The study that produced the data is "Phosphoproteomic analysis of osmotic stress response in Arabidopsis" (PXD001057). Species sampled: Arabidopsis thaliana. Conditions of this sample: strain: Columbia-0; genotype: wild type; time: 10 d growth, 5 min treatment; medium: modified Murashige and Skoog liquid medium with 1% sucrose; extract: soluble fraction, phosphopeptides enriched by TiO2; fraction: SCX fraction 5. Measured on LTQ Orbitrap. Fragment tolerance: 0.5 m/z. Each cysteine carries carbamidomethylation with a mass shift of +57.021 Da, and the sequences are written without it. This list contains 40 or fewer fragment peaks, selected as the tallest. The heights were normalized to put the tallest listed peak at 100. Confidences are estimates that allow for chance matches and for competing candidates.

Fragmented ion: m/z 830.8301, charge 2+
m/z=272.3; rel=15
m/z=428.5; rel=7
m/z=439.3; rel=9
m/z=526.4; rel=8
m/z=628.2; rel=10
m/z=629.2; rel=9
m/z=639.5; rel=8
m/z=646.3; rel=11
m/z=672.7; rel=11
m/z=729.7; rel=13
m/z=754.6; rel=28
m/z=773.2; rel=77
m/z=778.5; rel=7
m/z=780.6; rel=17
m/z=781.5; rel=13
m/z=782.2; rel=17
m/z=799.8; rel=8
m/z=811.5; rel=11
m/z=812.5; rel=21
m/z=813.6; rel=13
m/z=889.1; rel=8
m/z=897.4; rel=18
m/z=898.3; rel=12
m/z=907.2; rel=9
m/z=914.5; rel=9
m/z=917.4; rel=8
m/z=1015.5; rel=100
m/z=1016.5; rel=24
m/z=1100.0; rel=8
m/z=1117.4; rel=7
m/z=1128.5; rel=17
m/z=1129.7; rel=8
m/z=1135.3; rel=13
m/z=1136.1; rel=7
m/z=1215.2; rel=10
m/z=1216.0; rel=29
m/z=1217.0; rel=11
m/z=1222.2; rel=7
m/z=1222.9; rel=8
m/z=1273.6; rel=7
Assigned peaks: 272.3 y(2); 439.3 y(3); 526.4 y(4); 639.5 y(5); 754.6 y(6); 914.5 y(7); 1015.5 y(8); 1128.5 y(9); 672.7 y(11)^2; 646.3 b(6); 907.2 b(8); 1135.3 b(10); 428.5 y(4)-H3PO4; 897.4 y(7)-NH3; 917.4 y(8)-H3PO4; 778.5 y(13)-H2O^2; 628.2 b(6)-H2O; 782.2 prec-H3PO4^2; 898.3 y(7)-NH3 isotope; 1016.5 y(8) isotope; 1129.7 y(9) isotope; 1136.1 b(10) isotope
Ranking: {"SDDQSITCDISS(ph)PR": "98%"}
Modified residues: phosphorylation on S12
Molecular formula: C61H102N19O31PS
Monoisotopic mass: 1659.6447 Da
Precursor neutral mass: 1659.646 Da
Stretches of unproven order: S1-D3, Q4-S5, P13-R14